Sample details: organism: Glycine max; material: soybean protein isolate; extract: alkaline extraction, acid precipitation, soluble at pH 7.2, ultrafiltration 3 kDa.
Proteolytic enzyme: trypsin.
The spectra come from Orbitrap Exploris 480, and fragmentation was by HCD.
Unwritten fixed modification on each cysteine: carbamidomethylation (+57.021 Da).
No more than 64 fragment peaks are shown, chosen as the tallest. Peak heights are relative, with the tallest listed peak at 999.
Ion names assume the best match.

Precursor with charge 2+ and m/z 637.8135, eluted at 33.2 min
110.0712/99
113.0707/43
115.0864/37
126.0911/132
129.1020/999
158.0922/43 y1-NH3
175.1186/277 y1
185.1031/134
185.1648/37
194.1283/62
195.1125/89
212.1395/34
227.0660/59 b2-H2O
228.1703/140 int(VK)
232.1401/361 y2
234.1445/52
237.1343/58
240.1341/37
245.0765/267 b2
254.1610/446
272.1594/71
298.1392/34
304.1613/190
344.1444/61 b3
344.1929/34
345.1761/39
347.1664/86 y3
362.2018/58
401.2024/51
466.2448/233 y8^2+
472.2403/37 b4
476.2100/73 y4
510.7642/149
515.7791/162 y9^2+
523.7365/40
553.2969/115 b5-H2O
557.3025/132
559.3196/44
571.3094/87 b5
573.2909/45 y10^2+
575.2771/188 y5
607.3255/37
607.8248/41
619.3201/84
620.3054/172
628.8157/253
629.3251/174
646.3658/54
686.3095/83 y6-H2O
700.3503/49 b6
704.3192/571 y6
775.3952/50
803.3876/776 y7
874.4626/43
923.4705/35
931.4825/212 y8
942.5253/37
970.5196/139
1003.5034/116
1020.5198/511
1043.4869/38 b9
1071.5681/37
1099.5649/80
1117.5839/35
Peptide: EDVKVEVEDGR, 0.99
Chemical formula: C52H87N15O22; Calculated mass: 1273.6150 Da; Error: -2.0 ppm; Matched intensity: 44%; From protein: Uncharacterized protein (LOC100500307, A0A0R0L186); Location: 69-79; Organism: Glycine max; Measured neutral mass: 1273.612 Da; Order taken from the database: none